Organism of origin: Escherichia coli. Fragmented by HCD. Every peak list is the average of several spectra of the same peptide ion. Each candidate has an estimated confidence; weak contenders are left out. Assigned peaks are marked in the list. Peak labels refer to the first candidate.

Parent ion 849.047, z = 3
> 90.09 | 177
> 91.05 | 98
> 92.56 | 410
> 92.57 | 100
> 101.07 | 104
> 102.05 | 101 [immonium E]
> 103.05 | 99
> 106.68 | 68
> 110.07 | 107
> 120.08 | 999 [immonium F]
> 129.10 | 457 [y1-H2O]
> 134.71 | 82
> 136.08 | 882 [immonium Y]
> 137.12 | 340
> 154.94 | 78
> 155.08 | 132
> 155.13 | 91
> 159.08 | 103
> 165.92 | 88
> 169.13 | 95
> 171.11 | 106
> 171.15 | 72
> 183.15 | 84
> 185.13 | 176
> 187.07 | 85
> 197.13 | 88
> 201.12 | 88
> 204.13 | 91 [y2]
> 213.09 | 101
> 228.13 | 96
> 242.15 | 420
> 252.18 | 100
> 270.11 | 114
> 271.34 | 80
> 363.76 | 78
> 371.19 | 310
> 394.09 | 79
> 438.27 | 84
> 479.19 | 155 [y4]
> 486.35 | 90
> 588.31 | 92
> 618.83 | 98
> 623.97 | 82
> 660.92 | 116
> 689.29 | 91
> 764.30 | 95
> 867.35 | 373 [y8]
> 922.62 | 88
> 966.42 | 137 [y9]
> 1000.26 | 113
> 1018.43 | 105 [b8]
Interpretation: TDKCPYFYFSDLVVGETTC(+57.02)DGK
Est. probability: 0.60